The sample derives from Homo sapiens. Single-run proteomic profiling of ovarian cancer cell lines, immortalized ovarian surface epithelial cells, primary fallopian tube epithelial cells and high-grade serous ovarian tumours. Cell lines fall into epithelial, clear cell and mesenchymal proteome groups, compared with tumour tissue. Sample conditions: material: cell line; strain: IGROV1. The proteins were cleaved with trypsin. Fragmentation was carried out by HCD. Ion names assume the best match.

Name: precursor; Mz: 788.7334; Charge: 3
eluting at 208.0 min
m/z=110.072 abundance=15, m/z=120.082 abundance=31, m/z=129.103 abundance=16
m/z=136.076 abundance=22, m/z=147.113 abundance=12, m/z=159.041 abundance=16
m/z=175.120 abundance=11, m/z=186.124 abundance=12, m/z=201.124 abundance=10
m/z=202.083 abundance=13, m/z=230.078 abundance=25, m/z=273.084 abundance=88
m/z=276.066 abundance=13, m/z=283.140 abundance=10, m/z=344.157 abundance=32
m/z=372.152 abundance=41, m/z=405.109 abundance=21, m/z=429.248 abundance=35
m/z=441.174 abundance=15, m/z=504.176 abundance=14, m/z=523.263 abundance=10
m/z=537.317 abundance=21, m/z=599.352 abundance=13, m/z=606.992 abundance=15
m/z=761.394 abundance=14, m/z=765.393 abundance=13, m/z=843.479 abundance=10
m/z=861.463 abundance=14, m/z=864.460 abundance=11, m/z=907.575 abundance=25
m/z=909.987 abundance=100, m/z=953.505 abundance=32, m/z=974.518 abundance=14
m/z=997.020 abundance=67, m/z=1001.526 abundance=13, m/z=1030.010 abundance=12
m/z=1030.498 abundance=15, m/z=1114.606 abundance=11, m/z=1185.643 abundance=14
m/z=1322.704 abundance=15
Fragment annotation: 909.99 (y18^2+), 273.08 (b2), 997.02 (y20^2+), 372.15 (b3), 953.51 (y19^2+), 344.16 (a3), 120.08 (imm(F)), 159.04 (b1), 1322.70 (y12), 110.07 (imm(H)), 441.17 (b4-H2O), 861.46 (y17^2+), 1185.64 (y11), 1001.53 (y9), 202.08 (SGG internal), 765.39 (y7), 175.12 (y1), 1114.61 (y10), 864.46 (y8), 523.26 (y5), 283.14 (PGGA internal)
Assignment: [+43.0058]-DNVSSPGGATIHALHVLESGGFR (0.99)
Mods: carbamylation on the N-terminus; Calculated monoisotopic mass: 2363.1618 Da; Precursor mass error: +7.0 ppm; Share of listed intensity explained: 64%; Protein: Pyrroline-5-carboxylate reductase 1, mitochondrial (PYCR1, P32322); Measured neutral mass: 2363.178 Da; Order not fixed by the main ion series: G7-I11, L17-E18, S19-F22